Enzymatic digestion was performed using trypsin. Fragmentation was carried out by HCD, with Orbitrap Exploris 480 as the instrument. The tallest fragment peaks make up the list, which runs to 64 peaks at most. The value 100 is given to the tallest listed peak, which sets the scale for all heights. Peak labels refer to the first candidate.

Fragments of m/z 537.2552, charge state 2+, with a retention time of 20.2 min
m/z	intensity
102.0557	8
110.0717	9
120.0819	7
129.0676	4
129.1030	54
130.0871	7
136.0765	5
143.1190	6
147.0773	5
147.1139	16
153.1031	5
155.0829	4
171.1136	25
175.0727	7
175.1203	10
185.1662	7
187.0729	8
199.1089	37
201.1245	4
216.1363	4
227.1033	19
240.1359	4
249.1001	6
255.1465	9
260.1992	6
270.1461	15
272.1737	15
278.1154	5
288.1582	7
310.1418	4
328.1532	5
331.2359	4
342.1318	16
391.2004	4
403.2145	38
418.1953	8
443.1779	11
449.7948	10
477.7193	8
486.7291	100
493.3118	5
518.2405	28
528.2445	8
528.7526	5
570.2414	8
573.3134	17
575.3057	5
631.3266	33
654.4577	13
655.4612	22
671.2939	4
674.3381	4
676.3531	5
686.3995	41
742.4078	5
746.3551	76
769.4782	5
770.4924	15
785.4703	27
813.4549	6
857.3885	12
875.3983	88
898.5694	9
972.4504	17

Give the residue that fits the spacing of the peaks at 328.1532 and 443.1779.
The observed gap, 115.0247, agrees with the residue mass of aspartate (D), 115.0269.

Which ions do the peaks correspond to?
| m/z | ion |
|---|---|
| 102.0557 | E immonium |
| 171.1136 | a2 |
| 175.1203 | y1 |
| 199.1089 | b2 |
| 227.1033 | int PE |
| 255.1465 | y2-17 |
| 272.1737 | y2 |
| 310.1418 | b3-18 |
| 328.1532 | b3 |
| 342.1318 | int PED |
| 403.2145 | y3 |
| 443.1779 | b4 |
| 477.7193 | y8-18^2+ |
| 486.7291 | y8^2+ |
| 518.2405 | y4 |
| 528.2445 | parent-18^2+ |
| 570.2414 | int PEDLD |
| 631.3266 | y5 |
| 671.2939 | b6 |
| 746.3551 | y6 |
| 857.3885 | y7-18 |
| 875.3983 | y7 |
| 972.4504 | y8 |

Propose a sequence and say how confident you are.
TPEDLDMPR - firm

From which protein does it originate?
TetR/AcrR family transcriptional regulator (C3Y92_13025, A0A4P6HLN7, Solidesulfovibrio carbinolicus), residues 174 to 182.